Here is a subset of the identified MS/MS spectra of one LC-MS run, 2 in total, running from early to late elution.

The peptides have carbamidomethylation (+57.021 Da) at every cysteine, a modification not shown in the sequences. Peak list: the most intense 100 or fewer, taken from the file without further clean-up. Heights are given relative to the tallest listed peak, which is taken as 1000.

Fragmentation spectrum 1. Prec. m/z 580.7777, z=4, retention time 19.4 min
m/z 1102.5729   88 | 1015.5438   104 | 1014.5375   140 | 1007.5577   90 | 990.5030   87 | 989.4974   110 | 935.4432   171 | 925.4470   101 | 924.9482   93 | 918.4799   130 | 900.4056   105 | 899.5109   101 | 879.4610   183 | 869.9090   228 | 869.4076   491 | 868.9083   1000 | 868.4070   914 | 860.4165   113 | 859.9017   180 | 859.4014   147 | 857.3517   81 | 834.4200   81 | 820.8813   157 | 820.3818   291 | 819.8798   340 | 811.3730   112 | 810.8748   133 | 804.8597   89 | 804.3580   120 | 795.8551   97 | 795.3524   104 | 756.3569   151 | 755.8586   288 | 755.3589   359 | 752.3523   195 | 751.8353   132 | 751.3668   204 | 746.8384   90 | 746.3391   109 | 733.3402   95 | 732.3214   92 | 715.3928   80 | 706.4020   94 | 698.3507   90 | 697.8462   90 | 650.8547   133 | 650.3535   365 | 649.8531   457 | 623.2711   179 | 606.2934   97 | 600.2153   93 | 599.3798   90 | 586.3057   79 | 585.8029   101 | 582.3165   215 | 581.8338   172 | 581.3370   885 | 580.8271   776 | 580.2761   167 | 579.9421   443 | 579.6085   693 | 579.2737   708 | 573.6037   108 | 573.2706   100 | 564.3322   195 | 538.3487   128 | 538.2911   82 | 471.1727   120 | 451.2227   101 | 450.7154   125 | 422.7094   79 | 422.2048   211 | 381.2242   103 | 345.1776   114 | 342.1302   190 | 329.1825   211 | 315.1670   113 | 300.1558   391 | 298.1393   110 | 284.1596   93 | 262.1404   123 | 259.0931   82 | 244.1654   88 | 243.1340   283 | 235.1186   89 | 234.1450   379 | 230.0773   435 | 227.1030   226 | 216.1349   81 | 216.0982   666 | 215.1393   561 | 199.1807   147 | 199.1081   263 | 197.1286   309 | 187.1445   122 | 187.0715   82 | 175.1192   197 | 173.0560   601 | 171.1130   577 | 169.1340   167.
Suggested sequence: (carb)-EGLELPEDEEEKKKMEESK
Probability correct: 99%
Calculated mass: 2319.0788 Da | Neutral mass: 2319.082 Da
Peak assignments:
| m/z | ion |
|---|---|
| 173.0560 | b1+ |
| 216.1349 | y2-H2O+ |
| 230.0773 | b2+ |
| 234.1450 | y2+ |
| 300.1558 | internal GLE |
| 315.1670 | a3+ |
| 342.1302 | internal PED |
| 345.1776 | y3-H2O+ |
| 471.1727 | internal PEDE |
| 600.2153 | internal PEDEE |
| 623.2711 | y5+ |
| 697.8462 | y11++ |
| 698.3507 | y11++ 13C |
| 751.3668 | y6+ |
| 755.3589 | y12++ |
| 755.8586 | y12++ 13C |
| 756.3569 | y12++ 13C2 |
| 810.8748 | y13-H2O++ |
| 811.3730 | y13-H2O++ 13C |
| 819.8798 | y13++ |
| 820.3818 | y13++ 13C |
| 820.8813 | y13++ 13C2 |
| 859.4014 | y14-H2O++ |
| 859.9017 | y14-NH3++ |
| 868.4070 | y14++ |
| 868.9083 | y14++ 13C |
| 869.4076 | y14++ 13C2 |
| 869.9090 | y14++ 13C3 |
| 879.4610 | y7+ |
| 924.9482 | y15++ |
| 925.4470 | y15++ 13C |
| 1007.5577 | y8+ |

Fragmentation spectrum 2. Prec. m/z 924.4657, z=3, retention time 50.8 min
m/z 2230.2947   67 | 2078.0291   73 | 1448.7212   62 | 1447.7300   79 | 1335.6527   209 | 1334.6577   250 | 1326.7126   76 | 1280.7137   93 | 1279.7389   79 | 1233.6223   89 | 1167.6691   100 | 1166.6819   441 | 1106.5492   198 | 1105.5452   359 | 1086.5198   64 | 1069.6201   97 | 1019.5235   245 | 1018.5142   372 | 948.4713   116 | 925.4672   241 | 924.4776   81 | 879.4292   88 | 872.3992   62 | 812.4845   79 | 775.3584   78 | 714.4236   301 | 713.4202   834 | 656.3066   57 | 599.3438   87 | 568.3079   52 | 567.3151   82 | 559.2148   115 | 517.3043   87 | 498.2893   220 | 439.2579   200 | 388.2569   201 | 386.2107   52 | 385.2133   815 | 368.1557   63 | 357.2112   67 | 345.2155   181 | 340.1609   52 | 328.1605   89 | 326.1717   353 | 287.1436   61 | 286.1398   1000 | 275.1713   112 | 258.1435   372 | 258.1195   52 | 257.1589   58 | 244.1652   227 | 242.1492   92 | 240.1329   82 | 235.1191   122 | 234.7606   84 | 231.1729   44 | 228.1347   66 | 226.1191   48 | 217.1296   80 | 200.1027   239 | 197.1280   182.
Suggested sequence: (carb)-GVQGFQDYIEKHCPSAVVPVELQK
Probability correct: 90%
Calculated mass: 2770.3749 Da | Neutral mass: 2770.375 Da
Peak assignments:
| m/z | ion |
|---|---|
| 200.1027 | b2+ |
| 257.1589 | y2-H2O+ |
| 258.1435 | y2-NH3+ |
| 275.1713 | y2+ |
| 326.1717 | internal PVE |
| 328.1605 | b3+ |
| 357.2112 | y6++ |
| 368.1557 | b4-NH3+ |
| 388.2569 | y3+ |
| 439.2579 | internal PVEL |
| 517.3043 | y4+ |
| 567.3151 | internal PVELQ |
| 599.3438 | y5-NH3+ |
| 713.4202 | y6+ |
| 714.4236 | y6+ 13C |
| 812.4845 | y7+ |
| 1069.6201 | y10+ |
| 1166.6819 | y11+ |
| 1326.7126 | y12+ |

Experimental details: Taxon: Homo sapiens. Sample details: material: lung tissue; clinical group: lung squamous cell carcinoma tumor; method: label-free LC-MS/MS, Q Exactive, basic reversed-phase fractionation; fraction: bRPLC fraction 06. Digestion of the proteins employed trypsin. The experiment used HCD for fragmentation.